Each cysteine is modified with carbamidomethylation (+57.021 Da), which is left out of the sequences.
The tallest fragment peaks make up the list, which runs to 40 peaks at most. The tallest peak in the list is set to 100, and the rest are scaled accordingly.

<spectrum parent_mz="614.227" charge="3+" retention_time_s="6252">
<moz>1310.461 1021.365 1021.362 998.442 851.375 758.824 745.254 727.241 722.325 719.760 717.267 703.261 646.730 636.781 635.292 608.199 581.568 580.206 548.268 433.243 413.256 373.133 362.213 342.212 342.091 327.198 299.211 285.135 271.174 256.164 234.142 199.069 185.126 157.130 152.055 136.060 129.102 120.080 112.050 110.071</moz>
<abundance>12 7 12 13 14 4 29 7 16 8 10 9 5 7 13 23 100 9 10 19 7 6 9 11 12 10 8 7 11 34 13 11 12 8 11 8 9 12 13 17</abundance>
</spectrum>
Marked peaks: parent-H3PO4^3 = 581.568, b6-H3PO4 = 745.254, b5-H3PO4 = 608.199, y5 = 433.243, imm H = 110.071, y8 = 722.325, y9 = 851.375, y10 = 998.442, y2 = 234.142, y7 = 635.292, b11-H3PO4 = 1310.461, imm F = 120.080, b3-H3PO4 = 342.091, y6 = 548.268, y1-H2O = 129.102, b13-H3PO4^2 = 719.760, int HF = 285.135, y12^2 = 636.781, b8-H3PO4 = 1021.365, b6-H3PO4^2 = 373.133, y14^2 = 758.824
Sequence: (ac)-S(ph)DDEHHFESSDAGASK [0.99]
PTMs: acetylation on the N-terminus and phosphorylation on S1 | Calculated monoisotopic mass: 1839.6585 Da | Explained intensity: 63% | Bonds covered: 9 of 15 | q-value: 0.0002 | Taxon: Arabidopsis thaliana | Stretches of unproven order: S1-D2, D3-E4, A12-A14, S15-K16

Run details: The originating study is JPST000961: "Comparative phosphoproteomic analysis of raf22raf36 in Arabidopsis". Sample: Arabidopsis thaliana. Proteins were proteolysed with trypsin. Acquisition instrument: TripleTOF 5600.